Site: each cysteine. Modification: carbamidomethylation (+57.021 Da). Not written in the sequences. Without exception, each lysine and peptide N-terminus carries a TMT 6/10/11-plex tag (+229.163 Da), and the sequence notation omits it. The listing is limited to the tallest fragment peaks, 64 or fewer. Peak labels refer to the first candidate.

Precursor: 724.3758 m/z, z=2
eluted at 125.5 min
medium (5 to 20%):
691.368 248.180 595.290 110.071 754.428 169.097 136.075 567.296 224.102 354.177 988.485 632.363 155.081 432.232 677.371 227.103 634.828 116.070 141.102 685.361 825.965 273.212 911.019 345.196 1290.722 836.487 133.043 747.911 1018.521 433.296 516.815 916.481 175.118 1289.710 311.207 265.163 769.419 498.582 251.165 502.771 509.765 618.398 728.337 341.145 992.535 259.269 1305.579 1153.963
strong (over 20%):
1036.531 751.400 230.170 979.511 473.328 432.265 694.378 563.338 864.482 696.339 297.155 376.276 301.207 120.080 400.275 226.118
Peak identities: 116.07 is y1 +P, 301.21 is b1 +A, 400.28 is b2 +V, 563.34 is b3 +Y, 694.38 is b4 +M, 751.40 is b5 +G, 864.48 is b6 +L, 979.51 is b7 +D, 1036.53 is b8 +G, 226.12 is y2-H2O, 227.10 is y2-NH3, 297.16 is y3-H2O, 1018.52 is b8-H2O, 273.21 is a1, 836.49 is a6, 341.15 is internal DGPA, 354.18 is internal GPAQ, 136.08 is immonium Y, 230.17 is tag ion
Match: AVYMGLDGPAQP
Certainty: 99%
Other contenders: none in contention
PTMs: only the fixed ones
Formula: C62[13C]4H103N14[15N]O19S
Monoisotopic mass: 1446.7380 Da
Precursor error: -0.7 ppm
Share of listed intensity explained: 50%
Bonds covered: 9 of 11
From protein: Catechol O-methyltransferase (COMT, A0ABI7ZH93)
Residues: 257-268

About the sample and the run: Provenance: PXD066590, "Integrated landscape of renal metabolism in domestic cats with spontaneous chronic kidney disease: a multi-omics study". Organism: Felis catus. Conditions of this sample: material: kidney cortex. Protease for the digest: trypsin. Measurements were performed with Orbitrap Fusion Lumos as the instrument.